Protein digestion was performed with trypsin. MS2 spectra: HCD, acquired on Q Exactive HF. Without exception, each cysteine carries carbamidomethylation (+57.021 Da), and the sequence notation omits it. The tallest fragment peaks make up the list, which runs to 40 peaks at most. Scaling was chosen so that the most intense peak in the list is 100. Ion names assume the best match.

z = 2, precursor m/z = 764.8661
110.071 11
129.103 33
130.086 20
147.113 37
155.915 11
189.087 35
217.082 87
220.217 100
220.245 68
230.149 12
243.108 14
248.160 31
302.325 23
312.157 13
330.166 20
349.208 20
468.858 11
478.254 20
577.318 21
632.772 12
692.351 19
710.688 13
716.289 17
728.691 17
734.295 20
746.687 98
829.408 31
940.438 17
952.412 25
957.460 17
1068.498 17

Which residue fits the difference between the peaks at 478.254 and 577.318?
The interval measures 99.064 and matches valine (V), residue mass 99.068.

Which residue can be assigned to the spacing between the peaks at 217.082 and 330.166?
For a gap of 113.084, the match is leucine or isoleucine (L/I), with residue mass 113.084.

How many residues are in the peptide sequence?
Its length is 13 residues.

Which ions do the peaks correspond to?
* 147.113 = y_1 +K
* 248.160 = y_2 +T
* 349.208 = y_3 +T
* 478.254 = y_4 +E
* 577.318 = y_5 +V
* 692.351 = y_6 +D
* 829.408 = y_7 +H
* 957.460 = y_8 +Q
* 217.082 = b_2 +SE
* 330.166 = b_3 +L
* 952.412 = b_8
* 129.103 = y_1-H2O
* 130.086 = y_1-NH3
* 230.149 = y_2-H2O
* 940.438 = y_8-NH3
* 1068.498 = y_9-NH3
* 312.157 = b_3-H2O
* 632.772 = b_11-NH3++
* 189.087 = a_2
* 243.108 = internal-NQ
* 110.071 = Imm-H

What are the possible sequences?
  SELNQQHDVETTK (99%)

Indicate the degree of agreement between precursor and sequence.
The calculated m/z is 764.8655, so the error is +0.7 ppm.

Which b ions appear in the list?
b2, b3 and b8.

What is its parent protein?
40S ribosomal protein S6 (PF3D7_1342000, Q8IDR9), residues 217 to 229.

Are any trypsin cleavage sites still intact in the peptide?
None were missed.